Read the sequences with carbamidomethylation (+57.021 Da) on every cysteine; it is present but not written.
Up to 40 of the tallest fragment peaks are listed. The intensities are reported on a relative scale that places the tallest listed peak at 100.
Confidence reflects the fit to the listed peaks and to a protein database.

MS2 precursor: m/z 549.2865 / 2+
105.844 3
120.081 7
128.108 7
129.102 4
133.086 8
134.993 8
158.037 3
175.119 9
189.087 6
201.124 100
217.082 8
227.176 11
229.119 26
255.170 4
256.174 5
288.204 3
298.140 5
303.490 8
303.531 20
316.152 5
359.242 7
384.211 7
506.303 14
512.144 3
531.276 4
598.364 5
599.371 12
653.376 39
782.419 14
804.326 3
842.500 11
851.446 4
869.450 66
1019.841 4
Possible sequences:
1) DLSEFFALR, 99%
PTMs: none; Formula: C51H76N12O15; Cleavages seen: 7 of 8; Protein match: Glycine--tRNA ligase beta subunit (glyS, A0ABT6TID9); Location: 527-535; Neutral mass: 1096.558 Da; Order not fixed by the main ion series: D1-L2
Peak assignments: Imm-F 120.081; y1 175.119; SE-CO internal 189.087; a2 201.124; SE internal 217.082; b2 229.119; y2 288.204; b3-H2O 298.140; b3 316.152; y3 359.242; y4 506.303; y5 653.376; y6 782.419; y7-H2O 851.446; y7 869.450

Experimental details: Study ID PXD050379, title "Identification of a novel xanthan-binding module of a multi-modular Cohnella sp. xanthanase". Sample organism: Cohnella sp. Experimental condition: strain: 56 VKM B-36720; genome: JAZDQE000000000; material: culture supernatant (secretome); extract: in-gel tryptic digest. Enzyme used for proteolysis: trypsin. The instrument was Q Exactive HF, and the fragmentation method was HCD.